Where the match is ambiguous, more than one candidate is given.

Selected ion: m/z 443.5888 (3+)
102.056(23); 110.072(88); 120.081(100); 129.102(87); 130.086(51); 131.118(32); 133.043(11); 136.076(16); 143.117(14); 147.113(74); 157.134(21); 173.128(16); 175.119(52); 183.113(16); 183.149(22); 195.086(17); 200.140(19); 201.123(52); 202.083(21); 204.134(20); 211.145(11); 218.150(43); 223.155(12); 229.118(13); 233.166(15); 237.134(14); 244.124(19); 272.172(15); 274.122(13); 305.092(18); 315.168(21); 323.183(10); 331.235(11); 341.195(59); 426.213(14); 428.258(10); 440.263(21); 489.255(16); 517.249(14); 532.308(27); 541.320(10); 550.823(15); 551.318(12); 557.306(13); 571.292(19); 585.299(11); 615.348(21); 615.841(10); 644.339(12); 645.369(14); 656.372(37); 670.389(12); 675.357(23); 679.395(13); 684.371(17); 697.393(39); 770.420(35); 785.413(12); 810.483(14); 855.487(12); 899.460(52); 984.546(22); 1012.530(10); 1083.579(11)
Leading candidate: VEGREIISNLAK, 0.99
Chemical formula: C57H101N17O19; Calculated monoisotopic mass: 1327.7460 Da; Mass error: -1.0 ppm; Backbone bonds with an ion: 8 of 11; Measured neutral mass: 1327.745 Da; Order not shown by the fragments: G3-E5, S8-N9
Fragment assignments: 102.06 (imm(E)), 129.10 (y1-H2O), 130.09 (y1-NH3), 147.11 (y1), 200.14 (y2-H2O), 201.12 (a2), 218.15 (y2), 229.12 (b2), 315.17 (internal ISN), 331.24 (y3), 428.26 (y4-NH3), 532.31 (y5), 550.82 (y10++), 571.29 (b5), 615.35 (y11++), 656.37 (a6), 684.37 (b6)

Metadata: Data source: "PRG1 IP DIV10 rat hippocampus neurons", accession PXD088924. Sample: Rattus norvegicus. Experimental condition: material: primary hippocampal neurons, immunoprecipitate; time: 10 days in vitro. Proteins were digested with trypsin. Acquired on Q Exactive HF-X. These are deconvoluted peaks, so an ion of higher charge, the precursor included, can appear at its 1+ m/z.